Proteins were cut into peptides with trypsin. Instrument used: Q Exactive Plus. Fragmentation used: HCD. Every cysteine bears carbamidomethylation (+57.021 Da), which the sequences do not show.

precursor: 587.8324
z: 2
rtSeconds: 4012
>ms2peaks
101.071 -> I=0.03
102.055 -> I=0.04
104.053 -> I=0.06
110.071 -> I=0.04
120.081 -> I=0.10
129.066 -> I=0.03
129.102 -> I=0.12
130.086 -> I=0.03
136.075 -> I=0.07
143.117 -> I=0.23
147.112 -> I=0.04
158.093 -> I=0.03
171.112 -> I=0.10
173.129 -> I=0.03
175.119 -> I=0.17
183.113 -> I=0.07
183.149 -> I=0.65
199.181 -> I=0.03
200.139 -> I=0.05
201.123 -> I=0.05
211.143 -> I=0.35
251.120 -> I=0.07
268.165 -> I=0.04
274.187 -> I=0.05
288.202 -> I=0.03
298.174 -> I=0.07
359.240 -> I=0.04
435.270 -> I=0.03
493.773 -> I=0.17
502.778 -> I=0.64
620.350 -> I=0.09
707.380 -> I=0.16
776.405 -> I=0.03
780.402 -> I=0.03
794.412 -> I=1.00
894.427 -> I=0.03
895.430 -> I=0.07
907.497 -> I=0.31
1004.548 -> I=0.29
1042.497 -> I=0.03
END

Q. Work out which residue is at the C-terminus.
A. R, that is, arginine.

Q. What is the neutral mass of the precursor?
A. With 1.00728 as the proton mass, (m/z − 1.00728) × 2 = 1173.650 Da.

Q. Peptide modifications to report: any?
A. Modifications to report: none.

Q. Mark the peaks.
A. 101.071 = imm(Q), 120.081 = imm(F), 143.117 = a2, 158.093 = y1-NH3, 171.112 = b2, 173.129 = LS-CO internal, 175.119 = y1, 183.113 = LS-H2O internal, 183.149 = PL-CO internal, 201.123 = LS internal, 211.143 = PL internal, 268.165 = b3, 288.202 = y2, 298.174 = PLS internal, 435.270 = y3, 493.773 = y9-H2O 2+, 502.778 = y9 2+, 620.350 = y5, 707.380 = y6, 776.405 = y7-H2O, 794.412 = y7, 907.497 = y8, 1004.548 = y9

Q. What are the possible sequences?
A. AVPLSSGQFIR
Match probability: 99%
Not ruled out: none